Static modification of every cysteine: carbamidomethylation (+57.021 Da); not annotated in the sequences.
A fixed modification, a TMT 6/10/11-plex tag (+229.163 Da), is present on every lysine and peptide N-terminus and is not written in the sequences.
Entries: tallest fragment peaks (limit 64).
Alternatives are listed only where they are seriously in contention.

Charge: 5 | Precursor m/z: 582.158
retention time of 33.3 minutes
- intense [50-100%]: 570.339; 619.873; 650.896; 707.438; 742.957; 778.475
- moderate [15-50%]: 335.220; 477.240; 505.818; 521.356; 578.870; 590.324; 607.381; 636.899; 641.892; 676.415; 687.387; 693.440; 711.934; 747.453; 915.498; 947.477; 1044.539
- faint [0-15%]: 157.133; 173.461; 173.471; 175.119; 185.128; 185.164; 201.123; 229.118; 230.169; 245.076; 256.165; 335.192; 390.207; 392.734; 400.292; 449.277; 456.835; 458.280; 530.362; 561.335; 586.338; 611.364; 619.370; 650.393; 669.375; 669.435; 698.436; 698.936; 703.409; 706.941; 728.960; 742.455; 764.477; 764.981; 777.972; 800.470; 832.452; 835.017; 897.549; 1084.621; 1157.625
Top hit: VLKLEN(deam)GSLAAIVEIIDHKR - 0.99
Modified residues: deamidation on N6
Elemental formula: C123[13C]12H231N30[15N]3O36
Monoisotopic mass: 2905.7573 Da
Bonds covered: 16 of 19
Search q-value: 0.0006
From protein: 60S ribosomal protein L14-like protein (CTHT_0014490, G0S1R0)
Location: 19-38
Measured neutral mass: 2905.754 Da
Residues the ladder does not order: V1-K3, H18-K19
Fragment assignments:
y_8²⁺: 619.873
b_8²⁺: 650.896
b_11²⁺: 778.475
b_10²⁺: 742.957
y_7²⁺: 570.339
b_9²⁺: 707.438
b_6²⁺: 578.870
y_10²⁺: 711.934
y_9²⁺: 676.415
y_3²⁺: 335.220
b_8-H2O²⁺: 641.892
y_6²⁺: 505.818
y_11²⁺: 747.453
b_7²⁺: 607.381
b_5²⁺: 521.356
y_1: 175.119
b_12²⁺: 835.017
y_5²⁺: 449.277
y_7-H2O²⁺: 561.335
internal VE: 229.118
internal LA-CO: 157.133
tag ion: 230.169
b_4²⁺: 456.835
b_9-H2O²⁺ 13C: 698.936
y_3: 669.435
internal EN(deam): 245.076
b_3²⁺: 400.292
y_5: 897.549
b_9-H2O²⁺: 698.436
y_8-NH3²⁺: 611.364
internal LAA: 256.165
internal LA: 185.128
internal SL: 201.123
y_4²⁺: 392.734

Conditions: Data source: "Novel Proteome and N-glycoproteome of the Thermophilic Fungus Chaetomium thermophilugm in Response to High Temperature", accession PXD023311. The analysed material came from Thermochaetoides thermophila. The digesting enzyme was trypsin. Instrument: Q Exactive Plus (fragmentation by HCD).